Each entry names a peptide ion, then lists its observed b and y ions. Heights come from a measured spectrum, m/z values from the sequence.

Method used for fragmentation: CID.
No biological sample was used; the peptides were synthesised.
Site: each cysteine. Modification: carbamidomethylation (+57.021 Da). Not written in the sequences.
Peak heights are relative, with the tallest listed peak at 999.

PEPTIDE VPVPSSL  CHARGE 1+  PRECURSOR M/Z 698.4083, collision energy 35
219.134	20 [y2]
296.197	30 [b3]
306.166	20 [y3]
403.219	999 [y4]
480.282	30 [b5]
502.287	110 [y5]
567.314	70 [b6]
599.340	80 [y6]

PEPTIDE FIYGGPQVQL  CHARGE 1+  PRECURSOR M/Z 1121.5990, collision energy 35
538.266	30 [b5]
584.340	190 [y5]
641.362	70 [y6]
698.383	100 [y7]
763.377	120 [b7]
861.446	350 [y8]
862.446	999 [b8]
974.531	10 [y9]
990.504	889 [b9]

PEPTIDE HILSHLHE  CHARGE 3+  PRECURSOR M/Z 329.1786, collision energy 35
148.060	540 [y1]
199.605	82 [y3²⁺]
251.150	491 [b2]
268.135	229 [y4²⁺]
285.119	98 [y2]
294.666	213 [b5²⁺]
311.651	115 [y5²⁺]
351.208	49 [b6²⁺]
364.234	98 [b3]
368.193	246 [y6²⁺]
398.203	393 [y3]
419.738	999 [b7²⁺]
424.735	344 [y7²⁺]
451.266	115 [b4]
535.262	65 [y4]
588.325	82 [b5]
622.294	98 [y5]
701.409	115 [b6]

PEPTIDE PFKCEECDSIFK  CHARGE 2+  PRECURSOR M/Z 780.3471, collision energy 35
245.128	60 [b2]
294.181	200 [y2]
373.223	120 [b3]
385.181	10 [y6²⁺]
407.265	20 [y3]
476.189	10 [b7²⁺]
494.297	390 [y4]
533.254	120 [b4]
577.218	60 [b9²⁺]
594.239	20 [y9²⁺]
609.324	60 [y5]
633.760	50 [b10²⁺]
658.286	999 [y10²⁺]
662.297	150 [b5]
707.294	100 [b11²⁺]
731.821	420 [y11²⁺]
769.355	250 [y6]
791.339	130 [b6]
898.398	260 [y7]
951.370	50 [b7]
1027.440	320 [y8]
1066.397	420 [b8]
1153.429	50 [b9]
1187.471	939 [y9]
1266.513	340 [b10]
1315.566	270 [y10]
1413.581	160 [b11]
1462.634	10 [y11]

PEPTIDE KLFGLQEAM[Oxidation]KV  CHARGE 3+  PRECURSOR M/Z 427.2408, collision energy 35
197.112	40 [y3²⁺]
232.631	50 [y4²⁺]
242.186	120 [b2]
246.181	70 [y2]
280.184	70 [b5²⁺]
297.152	60 [y5²⁺]
344.213	849 [b6²⁺]
361.181	430 [y6²⁺]
389.255	519 [b3]
393.217	170 [y3]
408.734	759 [b7²⁺]
417.723	130 [y7²⁺]
444.253	130 [b8²⁺]
446.276	350 [b4]
464.254	450 [y4]
517.771	70 [b9²⁺]
519.768	200 [y9²⁺]
559.360	669 [b5]
576.310	190 [y10²⁺]
581.818	270 [b10²⁺]
593.296	999 [y5]
687.419	140 [b6]
721.355	390 [y6]
816.461	40 [b7]

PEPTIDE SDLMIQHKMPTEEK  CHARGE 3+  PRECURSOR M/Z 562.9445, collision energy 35
203.066	60 [b2]
276.155	110 [y2]
302.153	50 [y5²⁺]
316.150	120 [b3]
367.673	20 [y6²⁺]
405.198	20 [y3]
413.200	20 [b7²⁺]
431.721	60 [y7²⁺]
447.191	50 [b4]
477.247	30 [b8²⁺]
500.250	90 [y8²⁺]
506.246	80 [y4]
542.768	250 [b9²⁺]
591.294	20 [b10²⁺]
603.298	280 [y5]
620.821	320 [y10²⁺]
641.818	30 [b11²⁺]
686.342	849 [y11²⁺]
688.333	30 [b6]
706.339	360 [b12²⁺]
734.339	170 [y6]
742.884	999 [y12²⁺]
770.860	80 [b13²⁺]
800.397	110 [y13²⁺]
825.392	20 [b7]
862.434	30 [y7]
953.487	20 [b8]
999.493	20 [y8]
1084.528	10 [b9]

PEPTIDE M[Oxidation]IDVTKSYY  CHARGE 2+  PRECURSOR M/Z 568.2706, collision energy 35
182.081	460 [y1]
261.127	240 [b2]
280.639	10 [y4²⁺]
331.163	10 [y5²⁺]
345.145	150 [y2]
352.686	10 [b6²⁺]
376.154	250 [b3]
380.697	30 [y6²⁺]
396.202	10 [b7²⁺]
432.177	80 [y3]
438.211	20 [y7²⁺]
475.222	260 [b4]
477.734	879 [b8²⁺]
494.753	50 [y8²⁺]
560.271	569 [y4]
576.270	80 [b5]
661.319	490 [y5]
704.365	100 [b6]
760.388	230 [y6]
791.397	220 [b7]
875.415	999 [y7]
954.460	979 [b8]
988.499	40 [y8]

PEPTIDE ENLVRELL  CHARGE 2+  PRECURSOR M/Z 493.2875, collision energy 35
244.093	128 [b2]
245.186	139 [y2]
357.177	174 [b3]
371.745	197 [y6²⁺]
374.229	70 [y3]
427.740	825 [b7²⁺]
428.766	453 [y7²⁺]
456.245	116 [b4]
530.330	999 [y4]
612.346	58 [b5]
629.398	488 [y5]
741.389	163 [b6]
742.482	290 [y6]
854.473	407 [b7]
856.525	23 [y7]

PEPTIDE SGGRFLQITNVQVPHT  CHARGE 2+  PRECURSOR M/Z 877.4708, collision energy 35
257.124	10 [y2]
354.177	250 [y3]
453.246	20 [y4]
537.788	10 [b10²⁺]
581.304	30 [y5]
587.322	30 [b11²⁺]
618.336	40 [b6]
651.352	20 [b12²⁺]
680.373	30 [y6]
700.886	50 [b13²⁺]
746.394	80 [b7]
749.412	20 [b14²⁺]
794.416	30 [y7]
805.444	30 [y14²⁺]
817.942	330 [b15²⁺]
833.955	20 [y15²⁺]
859.478	180 [b8]
895.463	50 [y8]
960.526	40 [b9]
1008.547	30 [y9]
1074.569	40 [b10]
1136.606	20 [y10]
1173.637	110 [b11]
1301.696	120 [b12]
1400.765	999 [b13]